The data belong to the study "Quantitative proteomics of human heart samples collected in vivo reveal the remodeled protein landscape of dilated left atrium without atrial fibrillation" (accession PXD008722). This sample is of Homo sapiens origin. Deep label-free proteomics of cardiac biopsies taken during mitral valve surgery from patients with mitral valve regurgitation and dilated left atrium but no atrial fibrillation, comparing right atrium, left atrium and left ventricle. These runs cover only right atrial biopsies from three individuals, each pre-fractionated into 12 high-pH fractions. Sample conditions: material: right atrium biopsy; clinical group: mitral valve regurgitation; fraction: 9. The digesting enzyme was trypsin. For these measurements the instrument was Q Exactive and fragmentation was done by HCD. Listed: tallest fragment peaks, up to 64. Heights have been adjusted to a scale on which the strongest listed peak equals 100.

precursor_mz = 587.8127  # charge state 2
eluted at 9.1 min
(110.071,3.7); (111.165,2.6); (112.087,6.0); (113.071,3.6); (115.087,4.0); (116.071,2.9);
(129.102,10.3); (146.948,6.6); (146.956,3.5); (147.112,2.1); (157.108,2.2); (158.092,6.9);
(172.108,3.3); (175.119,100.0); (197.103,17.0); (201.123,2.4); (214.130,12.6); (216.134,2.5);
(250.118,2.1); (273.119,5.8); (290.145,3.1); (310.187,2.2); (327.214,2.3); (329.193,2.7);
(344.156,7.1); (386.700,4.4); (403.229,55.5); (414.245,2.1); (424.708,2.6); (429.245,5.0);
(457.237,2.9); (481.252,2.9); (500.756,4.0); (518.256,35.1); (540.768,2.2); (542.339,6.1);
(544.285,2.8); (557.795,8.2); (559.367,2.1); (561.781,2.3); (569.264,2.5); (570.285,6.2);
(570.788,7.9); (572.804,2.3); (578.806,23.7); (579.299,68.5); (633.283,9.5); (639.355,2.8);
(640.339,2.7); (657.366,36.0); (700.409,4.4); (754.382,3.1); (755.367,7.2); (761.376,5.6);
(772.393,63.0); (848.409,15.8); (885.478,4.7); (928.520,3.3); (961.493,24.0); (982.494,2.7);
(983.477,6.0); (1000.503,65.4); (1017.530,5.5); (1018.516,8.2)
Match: GRLSKDDIDR
Conf.: confident
Alternative assignments: -
Modified residues: none
Molecular formula: C47H83N17O18
Precursor mass error: +0.6 ppm
Explained intensity: 84%
Backbone bonds with an ion: 8 of 9
From protein: Heat shock-related 70 kDa protein 2 (HSPA2, P54652)
Location: 511-520
Protein's organism: Homo sapiens
Assignments:
112.087: immonium R-NH3
157.108: y1-H2O
158.092: y1-NH3
175.119: y1
197.103: b2-NH3
201.123: internal LS
214.130: b2
216.134: internal SK
273.119: y2-NH3
290.145: y2
310.187: b3-NH3
327.214: b3
386.700: b7(2+)
403.229: y3
414.245: b4
424.708: y7(2+)
481.252: y8(2+)
500.756: b9(2+)
518.256: y4
542.339: b5
578.806: precursor-H2O(2+)
579.299: precursor-NH3(2+)
633.283: y5
639.355: b6-H2O
640.339: b6-NH3
657.366: b6
754.382: b7-H2O
755.367: b7-NH3
761.376: y6
772.393: b7
848.409: y7
885.478: b8
961.493: y8
982.494: b9-H2O
983.477: b9-NH3
1000.503: b9